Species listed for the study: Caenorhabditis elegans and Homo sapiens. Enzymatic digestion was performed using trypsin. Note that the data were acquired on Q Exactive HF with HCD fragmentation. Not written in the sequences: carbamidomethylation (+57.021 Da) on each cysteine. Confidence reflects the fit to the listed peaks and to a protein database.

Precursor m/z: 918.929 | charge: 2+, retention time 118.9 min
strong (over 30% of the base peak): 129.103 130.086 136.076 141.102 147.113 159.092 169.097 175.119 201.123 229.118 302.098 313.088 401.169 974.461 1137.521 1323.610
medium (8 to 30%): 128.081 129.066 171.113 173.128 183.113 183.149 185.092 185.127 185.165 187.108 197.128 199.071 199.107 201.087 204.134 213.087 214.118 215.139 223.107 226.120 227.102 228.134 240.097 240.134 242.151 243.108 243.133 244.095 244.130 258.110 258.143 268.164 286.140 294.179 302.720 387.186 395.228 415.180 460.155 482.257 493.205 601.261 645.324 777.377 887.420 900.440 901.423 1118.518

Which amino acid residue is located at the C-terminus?
K, lysine.

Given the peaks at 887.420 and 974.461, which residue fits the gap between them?
The gap is 87.041, which matches serine (S), residue mass 87.032.

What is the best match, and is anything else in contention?
* VEGDLWYSNQYSTFK | confident

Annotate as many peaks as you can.
129.103 -> y1-H2O; 130.086 -> y1-NH3; 136.076 -> immonium Y; 147.113 -> y1; 159.092 -> immonium W; 201.123 -> a2; 229.118 -> b2; 243.108 -> internal-NQ; 258.143 -> a3; 286.140 -> b3; 294.179 -> y2; 302.098 -> internal-EGD; 395.228 -> y3; 401.169 -> b4; 415.180 -> internal-EGDL; 482.257 -> y4; 493.205 -> internal-YSNQ; 645.324 -> y5; 887.420 -> y7; 974.461 -> y8; 1137.521 -> y9; 1323.610 -> y10

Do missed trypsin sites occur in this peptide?
It has none.